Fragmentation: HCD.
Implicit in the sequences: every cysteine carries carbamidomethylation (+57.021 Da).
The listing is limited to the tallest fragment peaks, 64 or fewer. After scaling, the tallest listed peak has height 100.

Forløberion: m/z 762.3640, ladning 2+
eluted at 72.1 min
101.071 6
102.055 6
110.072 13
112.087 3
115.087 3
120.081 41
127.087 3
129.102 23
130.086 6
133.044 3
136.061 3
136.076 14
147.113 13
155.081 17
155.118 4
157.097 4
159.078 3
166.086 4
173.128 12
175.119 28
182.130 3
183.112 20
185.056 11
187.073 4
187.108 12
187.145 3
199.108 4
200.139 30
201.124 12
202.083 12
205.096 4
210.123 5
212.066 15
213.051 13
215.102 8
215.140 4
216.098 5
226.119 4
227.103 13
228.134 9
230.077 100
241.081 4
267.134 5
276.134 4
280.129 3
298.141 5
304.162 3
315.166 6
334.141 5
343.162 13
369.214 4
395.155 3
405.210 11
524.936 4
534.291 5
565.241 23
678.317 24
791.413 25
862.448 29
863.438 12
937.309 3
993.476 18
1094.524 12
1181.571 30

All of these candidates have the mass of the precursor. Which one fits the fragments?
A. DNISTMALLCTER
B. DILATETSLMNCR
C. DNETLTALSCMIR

A = DNISTMALLCTER.

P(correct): 0.99
Identified fragments:
102.055,E immonium
112.087,R-NH3 immonium
133.044,C(cam) immonium
173.128,int IS-CO
175.119,y1
183.112,int IS-H2O
200.139,int NI-CO
201.124,int IS
202.083,a2
212.066,b2-H2O
213.051,b2-NH3
228.134,int NI
230.077,b2
304.162,y2
315.166,a3
343.162,b3
405.210,y3
565.241,y4
791.413,y6
862.448,y7
1094.524,y9
1181.571,y10